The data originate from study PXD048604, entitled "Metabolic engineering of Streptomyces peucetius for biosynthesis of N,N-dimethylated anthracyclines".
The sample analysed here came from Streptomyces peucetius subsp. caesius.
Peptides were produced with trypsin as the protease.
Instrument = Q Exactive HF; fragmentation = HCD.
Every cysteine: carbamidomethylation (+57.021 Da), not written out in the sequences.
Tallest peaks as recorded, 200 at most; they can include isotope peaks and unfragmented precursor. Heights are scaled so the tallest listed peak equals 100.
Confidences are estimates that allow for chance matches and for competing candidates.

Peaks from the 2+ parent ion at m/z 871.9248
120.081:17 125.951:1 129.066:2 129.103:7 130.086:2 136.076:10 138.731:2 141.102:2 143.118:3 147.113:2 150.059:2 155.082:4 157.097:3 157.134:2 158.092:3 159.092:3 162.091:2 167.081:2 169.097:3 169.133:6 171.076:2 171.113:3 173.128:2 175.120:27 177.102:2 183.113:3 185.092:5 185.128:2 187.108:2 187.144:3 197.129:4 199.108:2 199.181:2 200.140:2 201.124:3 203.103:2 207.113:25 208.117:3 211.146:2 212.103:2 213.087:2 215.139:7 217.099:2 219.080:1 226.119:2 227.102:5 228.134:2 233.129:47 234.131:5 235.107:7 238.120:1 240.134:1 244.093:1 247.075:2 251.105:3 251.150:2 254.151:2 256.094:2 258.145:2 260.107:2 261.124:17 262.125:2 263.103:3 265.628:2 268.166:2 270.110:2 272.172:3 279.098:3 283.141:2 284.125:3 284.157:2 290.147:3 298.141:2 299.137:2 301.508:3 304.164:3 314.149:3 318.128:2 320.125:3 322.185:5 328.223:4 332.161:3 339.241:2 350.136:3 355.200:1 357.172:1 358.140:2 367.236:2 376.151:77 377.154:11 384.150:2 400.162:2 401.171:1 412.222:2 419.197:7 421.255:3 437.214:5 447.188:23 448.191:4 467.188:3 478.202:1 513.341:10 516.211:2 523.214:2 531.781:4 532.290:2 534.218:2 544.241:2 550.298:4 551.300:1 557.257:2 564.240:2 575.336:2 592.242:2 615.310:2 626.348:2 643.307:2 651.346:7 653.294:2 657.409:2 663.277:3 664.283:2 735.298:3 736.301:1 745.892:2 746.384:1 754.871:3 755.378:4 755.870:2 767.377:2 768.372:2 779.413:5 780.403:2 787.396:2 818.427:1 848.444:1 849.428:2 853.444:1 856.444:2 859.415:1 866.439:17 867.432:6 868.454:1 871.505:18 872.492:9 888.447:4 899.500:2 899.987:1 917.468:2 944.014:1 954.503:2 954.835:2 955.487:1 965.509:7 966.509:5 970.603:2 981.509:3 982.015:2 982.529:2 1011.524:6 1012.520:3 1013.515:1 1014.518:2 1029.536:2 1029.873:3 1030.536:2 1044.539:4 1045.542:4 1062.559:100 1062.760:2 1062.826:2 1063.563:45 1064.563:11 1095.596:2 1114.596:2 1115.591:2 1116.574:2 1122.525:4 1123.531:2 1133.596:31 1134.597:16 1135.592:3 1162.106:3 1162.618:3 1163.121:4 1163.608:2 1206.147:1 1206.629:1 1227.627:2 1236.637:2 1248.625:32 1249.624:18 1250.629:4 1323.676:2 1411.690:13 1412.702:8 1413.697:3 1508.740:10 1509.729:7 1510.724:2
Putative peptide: SFPYDAPVSQTLFDR
ID confidence: very strong, 99%
Modifications: none
Matched intensity: 69%
Backbone bonds with an ion: 13 of 14
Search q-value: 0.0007
Protein: Glutamate-1-semialdehyde 2,1-aminomutase (hemL, A0ABY6IBV6)
Termini: one end was not made by the enzyme
Fragment matches:
mz,ion
175.120,y1
290.147,y2
437.214,y3
550.298,y4
651.346,y5
779.413,y6
866.439,y7
965.509,y8
1062.559,y9
531.781,y9^2
1133.596,y10
1248.625,y11
1411.690,y12
1508.740,y13
754.871,y13^2
235.107,b2
332.161,b3
158.092,y1-NH3
532.290,y4-H2O
1044.539,y9-H2O
1116.574,y10-NH3
217.099,b2-H2O
314.149,b3-H2O
592.242,b5-H2O
663.277,b6-H2O
207.113,a2
304.164,a3
141.102,int(AP-CO)
169.097,int(AP)
169.133,int(PV-CO)
187.108,int(VS)
187.144,int(TL-CO)
197.129,int(PV)
215.139,int(TL)
233.129,int(PY-CO)
251.105,int(YD-CO)
261.124,int(PY)
263.103,int(FD)
268.166,int(APV)
279.098,int(YD)
284.125,int(DAP)
350.136,int(YDA)
355.200,int(APVS)
376.151,int(PYD)
412.222,int(PVSQ)
447.188,int(PYDA)
544.241,int(PYDAP)
626.348,int(PVSQTL)
643.307,int(PYDAPV)
120.081,immonium F
136.076,immonium Y
208.117,a2 13C
234.131,int(PY-CO) 13C
262.125,int(PY) 13C
377.154,int(PYD) 13C
448.191,int(PYDA) 13C
551.300,y4 13C
664.283,b6-H2O 13C
755.378,y13^2 13C
966.509,y8 13C
1045.542,y9-H2O 13C
1063.563,y9 13C
1064.563,y9 13C2
1134.597,y10 13C
1135.592,y10 13C2
1249.624,y11 13C
1250.629,y11 13C2
1412.702,y12 13C
1413.697,y12 13C2